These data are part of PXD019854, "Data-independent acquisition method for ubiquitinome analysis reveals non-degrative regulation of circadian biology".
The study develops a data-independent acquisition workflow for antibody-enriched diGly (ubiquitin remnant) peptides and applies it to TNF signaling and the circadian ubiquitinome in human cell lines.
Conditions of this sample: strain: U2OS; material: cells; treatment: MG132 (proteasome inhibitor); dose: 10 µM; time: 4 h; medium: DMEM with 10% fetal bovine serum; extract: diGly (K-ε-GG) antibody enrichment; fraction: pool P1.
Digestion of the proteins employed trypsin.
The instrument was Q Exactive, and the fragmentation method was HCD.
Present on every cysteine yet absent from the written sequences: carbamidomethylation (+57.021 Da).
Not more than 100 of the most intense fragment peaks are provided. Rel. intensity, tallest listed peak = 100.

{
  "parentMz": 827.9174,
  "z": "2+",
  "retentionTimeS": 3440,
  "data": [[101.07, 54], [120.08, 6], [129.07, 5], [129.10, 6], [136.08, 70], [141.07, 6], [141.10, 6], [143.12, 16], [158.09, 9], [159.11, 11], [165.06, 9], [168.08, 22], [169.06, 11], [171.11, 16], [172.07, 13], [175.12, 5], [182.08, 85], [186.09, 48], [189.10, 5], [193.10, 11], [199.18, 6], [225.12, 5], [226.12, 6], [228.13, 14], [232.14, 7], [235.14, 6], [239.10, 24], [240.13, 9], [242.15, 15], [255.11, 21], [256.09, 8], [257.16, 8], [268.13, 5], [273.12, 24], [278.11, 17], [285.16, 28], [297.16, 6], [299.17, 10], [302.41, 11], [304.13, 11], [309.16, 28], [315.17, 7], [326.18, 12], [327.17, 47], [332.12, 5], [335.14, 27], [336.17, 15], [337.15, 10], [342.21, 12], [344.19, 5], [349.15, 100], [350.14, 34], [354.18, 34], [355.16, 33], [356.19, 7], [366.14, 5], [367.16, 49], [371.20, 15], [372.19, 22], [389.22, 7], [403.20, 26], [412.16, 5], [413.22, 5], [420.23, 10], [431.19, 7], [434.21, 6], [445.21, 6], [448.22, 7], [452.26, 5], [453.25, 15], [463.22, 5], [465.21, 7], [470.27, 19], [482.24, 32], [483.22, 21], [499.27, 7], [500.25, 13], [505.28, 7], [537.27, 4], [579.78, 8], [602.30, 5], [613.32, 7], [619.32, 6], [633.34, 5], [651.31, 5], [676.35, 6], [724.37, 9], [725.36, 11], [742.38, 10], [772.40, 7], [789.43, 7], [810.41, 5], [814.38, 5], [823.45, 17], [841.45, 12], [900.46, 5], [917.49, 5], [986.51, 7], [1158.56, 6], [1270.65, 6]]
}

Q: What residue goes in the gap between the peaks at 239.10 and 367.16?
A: That is a gap of 128.06, so it matches glutamine (Q) (residue mass 128.06).

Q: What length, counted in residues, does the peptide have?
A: The peptide has 14 residues.

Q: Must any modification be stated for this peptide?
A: Affirmative: a diglycine remnant of ubiquitin on K6.

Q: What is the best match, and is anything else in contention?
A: QGSVQK(gg)VYNGLQGY (very strong)

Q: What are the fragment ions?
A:
mz,ion
182.08,y1
239.10,y2
367.16,y3
537.27,y5
651.31,y6
814.38,y7
186.09,b2
273.12,b3
372.19,b4
500.25,b5
742.38,b6
841.45,b7
349.15,y3-H2O
350.14,y3-NH3
463.22,y4-NH3
168.08,b2-H2O
169.06,b2-NH3
255.11,b3-H2O
256.09,b3-NH3
354.18,b4-H2O
355.16,b4-NH3
482.24,b5-H2O
483.22,b5-NH3
724.37,b6-H2O
725.36,b6-NH3
823.45,b7-H2O
986.51,b8-H2O
1158.56,b10-NH3
579.78,b10-NH3^2
1270.65,b11-H2O
101.07,a1
158.09,a2
344.19,a4
143.12,internal GL-CO
171.11,internal GL
172.07,internal NG
228.13,internal VQ
242.15,internal LQ
278.11,internal YN
285.16,internal NGL
297.16,internal SVQ-H2O
299.17,internal GLQ
315.17,internal SVQ
335.14,internal YNG
342.21,internal K(gg)V
356.19,internal GLQG
371.20,internal QK(gg)
413.22,internal NGLQ
434.21,internal VYNG
448.22,internal YNGL
470.27,internal VQK(gg)
505.28,internal K(gg)VY
619.32,internal K(gg)VYN
136.08,imm(Y)

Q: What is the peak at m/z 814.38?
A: Ion y7 is the peak at m/z 814.38: the last 7 residues (YNGLQGY), charge 1+.

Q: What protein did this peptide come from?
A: DnaJ homolog subfamily B member 11 (DNAJB11, Q9UBS4), residues 345 to 358.

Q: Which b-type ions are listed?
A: b2, b3, b4, b5, b6 and b7.

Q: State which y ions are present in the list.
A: y1, y2, y3, y5, y6 and y7.